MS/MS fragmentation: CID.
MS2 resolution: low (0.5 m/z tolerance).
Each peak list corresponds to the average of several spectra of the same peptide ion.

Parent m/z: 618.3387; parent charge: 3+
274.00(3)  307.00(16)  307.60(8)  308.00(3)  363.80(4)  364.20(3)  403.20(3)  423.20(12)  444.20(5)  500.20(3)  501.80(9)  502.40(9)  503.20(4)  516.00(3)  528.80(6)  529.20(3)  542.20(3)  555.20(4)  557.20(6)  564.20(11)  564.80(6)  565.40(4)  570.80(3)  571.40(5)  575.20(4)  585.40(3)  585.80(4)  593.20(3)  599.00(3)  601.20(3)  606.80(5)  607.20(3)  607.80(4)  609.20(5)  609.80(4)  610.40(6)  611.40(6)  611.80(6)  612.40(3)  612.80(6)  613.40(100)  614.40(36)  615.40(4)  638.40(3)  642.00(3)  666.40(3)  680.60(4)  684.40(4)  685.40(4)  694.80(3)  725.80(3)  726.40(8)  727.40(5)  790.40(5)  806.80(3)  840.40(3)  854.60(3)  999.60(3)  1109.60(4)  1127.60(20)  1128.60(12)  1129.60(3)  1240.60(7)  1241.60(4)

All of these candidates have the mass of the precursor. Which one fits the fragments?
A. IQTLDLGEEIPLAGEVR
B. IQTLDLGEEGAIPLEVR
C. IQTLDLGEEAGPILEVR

B; IQTLDLGEEGAIPLEVR.

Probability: 0.99
Annotation: 403.20 is y3 +EVR; 613.40 is y5 +PL; 307.00 is y5++; 726.40 is y6 +I; 854.60 is y8 +GA; 585.40 is y11++ +GEE; 642.00 is y12++ +L; 571.40 is b5; 684.40 is b6 +L; 999.60 is b9 +GEE; 1127.60 is b11 +GA; 564.20 is b11++; 1240.60 is b12 +I; 666.40 is b6-H2O; 614.40 is y5 iso1; 1128.60 is b11 iso1; 1241.60 is b12 iso1